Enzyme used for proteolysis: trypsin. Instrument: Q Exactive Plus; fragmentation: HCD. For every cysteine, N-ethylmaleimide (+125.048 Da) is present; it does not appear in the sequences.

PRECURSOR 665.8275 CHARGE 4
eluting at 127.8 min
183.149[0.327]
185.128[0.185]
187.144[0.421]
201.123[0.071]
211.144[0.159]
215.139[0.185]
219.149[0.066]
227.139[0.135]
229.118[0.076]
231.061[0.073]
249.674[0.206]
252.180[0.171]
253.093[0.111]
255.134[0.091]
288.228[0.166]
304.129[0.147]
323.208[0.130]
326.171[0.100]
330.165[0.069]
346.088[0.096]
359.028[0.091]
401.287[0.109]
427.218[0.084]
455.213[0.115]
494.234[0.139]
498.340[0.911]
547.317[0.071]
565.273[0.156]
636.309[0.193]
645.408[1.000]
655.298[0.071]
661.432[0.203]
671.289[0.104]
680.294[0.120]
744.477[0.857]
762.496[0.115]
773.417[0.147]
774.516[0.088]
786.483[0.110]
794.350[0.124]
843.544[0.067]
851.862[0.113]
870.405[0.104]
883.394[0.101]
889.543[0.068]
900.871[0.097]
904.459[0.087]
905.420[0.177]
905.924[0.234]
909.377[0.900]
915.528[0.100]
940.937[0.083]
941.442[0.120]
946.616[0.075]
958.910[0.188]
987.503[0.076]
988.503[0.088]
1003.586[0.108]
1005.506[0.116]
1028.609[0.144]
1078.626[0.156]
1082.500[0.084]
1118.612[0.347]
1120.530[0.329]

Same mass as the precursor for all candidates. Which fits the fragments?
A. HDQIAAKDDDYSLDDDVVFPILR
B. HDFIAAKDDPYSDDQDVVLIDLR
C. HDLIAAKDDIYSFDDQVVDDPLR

Final answer: A, HDQIAAKDDDYSLDDDVVFPILR. The counts of b and y ions that match are 16 for A, 1 for B and 1 for C.

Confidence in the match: near certain, 99%
Peak assignments: 645.408 (y5), 498.340 (y4), 909.377 (b16^2+), 744.477 (y6), 183.149 (internal PI-28), 249.674 (y4^2+), 636.309 (b6), 958.910 (b17^2+), 185.128 (internal IA), 211.144 (internal PI), 565.273 (b5), 494.234 (b4), 323.208 (y5^2+), 794.350 (b14^2+), 680.294 (b12^2+), 851.862 (b15^2+), 253.093 (b2), 401.287 (y3), 671.289 (b12-18^2+), 900.871 (b16-17^2+), 346.088 (internal DDD), 229.118 (internal LD), 231.061 (internal DD), 201.123 (internal SL), 843.544 (y7)